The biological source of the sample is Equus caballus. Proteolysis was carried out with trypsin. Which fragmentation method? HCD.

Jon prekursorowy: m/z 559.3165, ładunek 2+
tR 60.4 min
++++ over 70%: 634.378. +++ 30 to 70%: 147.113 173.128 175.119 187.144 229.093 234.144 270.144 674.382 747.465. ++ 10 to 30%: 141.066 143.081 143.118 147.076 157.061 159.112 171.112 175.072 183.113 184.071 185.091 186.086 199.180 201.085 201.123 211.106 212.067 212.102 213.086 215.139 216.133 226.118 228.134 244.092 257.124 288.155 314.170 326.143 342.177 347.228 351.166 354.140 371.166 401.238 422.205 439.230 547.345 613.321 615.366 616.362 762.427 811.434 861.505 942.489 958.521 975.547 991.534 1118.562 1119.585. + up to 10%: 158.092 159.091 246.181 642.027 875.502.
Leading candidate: AANNISSLLSK
Match confidence: 0.99
Other possibilities: nothing close
Formula: C47H84N14O17
Bond coverage: 8 of 10
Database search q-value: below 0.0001
Precursor neutral mass: 1116.618 Da
Fragment annotation: b2 143.081; y1 147.113; y2-H2O 216.133; y2 234.144; b3 257.124; int. ISS-H2O 270.144; int. ISS 288.155; int. NNI 342.177; y3 347.228; b4-NH3 354.140; b4 371.166; int. ISSL 401.238; y5 547.345; y6-H2O 616.362; y6 634.378; y7 747.465; y8 861.505; y9-NH3 958.521; y9 975.547